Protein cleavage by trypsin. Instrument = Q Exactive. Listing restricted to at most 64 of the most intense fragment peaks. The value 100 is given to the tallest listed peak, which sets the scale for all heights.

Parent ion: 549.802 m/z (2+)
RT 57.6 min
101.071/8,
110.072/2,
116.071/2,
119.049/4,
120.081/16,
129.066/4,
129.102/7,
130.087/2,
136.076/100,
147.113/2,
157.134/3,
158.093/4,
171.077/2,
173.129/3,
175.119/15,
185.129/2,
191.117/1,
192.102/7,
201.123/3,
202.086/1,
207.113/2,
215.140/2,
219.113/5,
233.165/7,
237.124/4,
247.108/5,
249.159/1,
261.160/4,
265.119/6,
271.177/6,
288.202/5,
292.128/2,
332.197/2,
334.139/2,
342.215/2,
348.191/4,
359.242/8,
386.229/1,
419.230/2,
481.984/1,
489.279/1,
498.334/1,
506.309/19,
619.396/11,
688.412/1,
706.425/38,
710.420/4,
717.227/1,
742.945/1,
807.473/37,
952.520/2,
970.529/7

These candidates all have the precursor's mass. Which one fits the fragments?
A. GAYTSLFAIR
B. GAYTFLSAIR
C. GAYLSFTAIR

A - GAYTSLFAIR. Counting the matched b and y ions gives 10 for A, 8 for B and 7 for C.

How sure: very strong
Ion assignments: 175.119 [y1 +R], 288.202 [y2 +I], 359.242 [y3 +A], 506.309 [y4 +F], 619.396 [y5 +L], 706.425 [y6 +S], 807.473 [y7 +T], 970.529 [y8 +Y], 129.066 [b2 +GA], 292.128 [b3 +Y], 158.093 [y1-NH3], 271.177 [y2-NH3], 342.215 [y3-NH3], 489.279 [y4-NH3], 688.412 [y6-H2O], 952.520 [y8-H2O], 101.071 [a2], 157.134 [internal AI-CO], 173.129 [internal SL-CO], 185.129 [internal AI], 191.117 [internal FA-CO], 201.123 [internal SL], 219.113 [internal FA], 233.165 [internal LF-CO], 237.124 [internal YT-CO], 247.108 [internal YT-H2O], 261.160 [internal LF], 265.119 [internal YT], 332.197 [internal LFA], 348.191 [internal SLF], 419.230 [internal SLFA], 120.081 [imm(F)], 136.076 [imm(Y)]